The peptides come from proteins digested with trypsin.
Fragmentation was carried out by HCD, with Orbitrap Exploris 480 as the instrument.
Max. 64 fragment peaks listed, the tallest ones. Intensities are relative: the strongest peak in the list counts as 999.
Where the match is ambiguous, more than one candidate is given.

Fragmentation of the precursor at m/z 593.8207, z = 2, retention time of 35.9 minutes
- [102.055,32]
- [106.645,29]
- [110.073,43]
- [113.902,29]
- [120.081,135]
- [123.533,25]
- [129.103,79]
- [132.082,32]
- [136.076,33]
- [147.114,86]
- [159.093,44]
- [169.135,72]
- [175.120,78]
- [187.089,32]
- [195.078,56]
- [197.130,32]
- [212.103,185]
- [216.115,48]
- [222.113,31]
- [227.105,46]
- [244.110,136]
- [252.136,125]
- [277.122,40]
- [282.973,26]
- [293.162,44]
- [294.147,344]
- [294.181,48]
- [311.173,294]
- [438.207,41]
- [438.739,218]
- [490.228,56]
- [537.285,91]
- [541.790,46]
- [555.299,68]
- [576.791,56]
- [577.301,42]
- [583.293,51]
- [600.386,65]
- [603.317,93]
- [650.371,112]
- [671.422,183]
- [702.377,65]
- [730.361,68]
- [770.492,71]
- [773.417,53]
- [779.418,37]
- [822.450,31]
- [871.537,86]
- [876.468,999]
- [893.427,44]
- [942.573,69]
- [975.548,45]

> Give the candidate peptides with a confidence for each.
#1 NPVPEIGWFK (prob. 99%)

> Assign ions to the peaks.
y7 at 876.468 | b3-NH3 at 294.147 | b3 at 311.173 | y7^2+ at 438.739 | b2 at 212.103 | internal GW at 244.110 | immonium F at 120.081 | y5 at 650.371 | y4 at 537.285 | y1 at 147.114 | y1-H2O at 129.103 | internal PV-CO at 169.135 | internal PEIGWF at 730.361 | b2-NH3 at 195.078 | internal PEIGW at 583.293 | internal GW-CO at 216.115 | y2 at 294.181 | internal PE at 227.105 | y8 at 975.548 | b3-H2O at 293.162 | immonium W at 159.093 | y6 at 779.418 | immonium E at 102.055 | internal PV at 197.130

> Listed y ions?
y1, y2, y4, y5, y6, y7 and y8.